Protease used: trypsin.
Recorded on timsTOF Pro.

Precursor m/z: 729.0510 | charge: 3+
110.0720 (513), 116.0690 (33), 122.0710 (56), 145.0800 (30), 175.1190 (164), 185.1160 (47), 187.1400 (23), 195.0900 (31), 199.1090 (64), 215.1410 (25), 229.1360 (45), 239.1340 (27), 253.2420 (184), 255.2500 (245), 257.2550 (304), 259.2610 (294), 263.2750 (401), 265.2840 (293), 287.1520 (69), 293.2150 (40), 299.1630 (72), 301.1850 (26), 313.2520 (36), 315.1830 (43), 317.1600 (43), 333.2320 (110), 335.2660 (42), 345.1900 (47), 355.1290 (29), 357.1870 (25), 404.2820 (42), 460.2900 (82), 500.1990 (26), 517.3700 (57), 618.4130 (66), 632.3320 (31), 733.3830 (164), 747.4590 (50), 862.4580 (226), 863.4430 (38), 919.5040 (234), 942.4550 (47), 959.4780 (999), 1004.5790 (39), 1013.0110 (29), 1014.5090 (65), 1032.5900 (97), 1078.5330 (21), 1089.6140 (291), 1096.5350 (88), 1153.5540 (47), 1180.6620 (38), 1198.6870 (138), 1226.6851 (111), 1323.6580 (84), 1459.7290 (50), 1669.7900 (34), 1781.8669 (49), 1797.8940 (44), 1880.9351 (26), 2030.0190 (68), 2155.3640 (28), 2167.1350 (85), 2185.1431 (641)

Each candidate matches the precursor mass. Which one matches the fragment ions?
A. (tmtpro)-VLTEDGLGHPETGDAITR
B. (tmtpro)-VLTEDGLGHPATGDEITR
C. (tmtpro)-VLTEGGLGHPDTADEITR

Candidate A. Count of matched b and y ions: 18 for A, 15 for B and 7 for C.

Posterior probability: 0.99
Ions assigned:
m/z 110.07: imm H
m/z 175.12: y1
m/z 215.14: int(LT)
m/z 404.28: b1
m/z 460.29: y4
m/z 500.20: int(PETGD)
m/z 517.37: b2
m/z 618.41: b3
m/z 632.33: y6
m/z 733.38: y7
m/z 747.46: b4
m/z 863.44: b14(2+)
m/z 919.50: b6
m/z 942.46: y9-17
m/z 959.48: y9
m/z 1032.59: b7
m/z 1078.53: y10-18
m/z 1089.61: b8
m/z 1096.54: y10
m/z 1153.55: y11
m/z 1226.69: b9
m/z 1323.66: y13
m/z 1781.87: y17
m/z 2185.14: prec